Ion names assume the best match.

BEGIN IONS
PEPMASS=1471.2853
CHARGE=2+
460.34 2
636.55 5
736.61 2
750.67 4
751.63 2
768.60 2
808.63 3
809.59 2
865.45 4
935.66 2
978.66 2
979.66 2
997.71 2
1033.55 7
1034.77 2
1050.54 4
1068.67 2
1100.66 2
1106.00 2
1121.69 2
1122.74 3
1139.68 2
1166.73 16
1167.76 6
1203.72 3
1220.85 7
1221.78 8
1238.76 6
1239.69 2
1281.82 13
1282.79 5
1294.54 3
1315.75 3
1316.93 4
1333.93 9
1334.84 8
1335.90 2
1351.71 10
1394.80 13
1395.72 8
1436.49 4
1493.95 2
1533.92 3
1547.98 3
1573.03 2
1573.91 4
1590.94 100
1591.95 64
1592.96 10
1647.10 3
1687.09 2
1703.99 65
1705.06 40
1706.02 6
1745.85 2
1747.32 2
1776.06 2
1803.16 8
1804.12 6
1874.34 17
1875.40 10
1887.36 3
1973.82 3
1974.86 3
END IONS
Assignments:
y3 +LD[Carbamidomethyl]R: 460.34
y5 +YL: 736.61
y7 +NQ: 978.66
y9 +ST: 1166.73
y10 +D: 1281.82
y11 +I: 1394.80
y12 +V: 1493.95
y13 +P: 1590.94
y14 +L: 1703.99
y15 +V: 1803.16
b7: 768.60
b11: 1068.67
b12 +A: 1139.68
b13 +V: 1238.76
b14 +L: 1351.71
b16 +PV: 1547.98
b18 +ID: 1776.06
y13-H2O: 1573.03
y13-NH3: 1573.91
b6-NH3: 636.55
b7-H2O: 750.67
b8-NH3: 808.63
b9-NH3: 865.45
b12-H2O: 1121.69
b12-NH3: 1122.74
b13-H2O: 1220.85
b13-NH3: 1221.78
b14-H2O: 1333.93
y9+i: 1167.76
b13+i: 1239.69
y10+i: 1282.79
y11+i: 1395.72
y13+i: 1591.95
y14+i: 1705.06
y15+i: 1804.12
Peptide call: QILGQLDGGSVAVLPVIDSTNQYLLD[Carbamidomethyl]R
Confidence: medium

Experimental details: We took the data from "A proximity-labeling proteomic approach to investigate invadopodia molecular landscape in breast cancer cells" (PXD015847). The sample derives from Homo sapiens. Proteolytic enzyme: trypsin. Instrument for these spectra: LTQ Orbitrap Velos. Expect fragment mass errors of up to 0.5 m/z.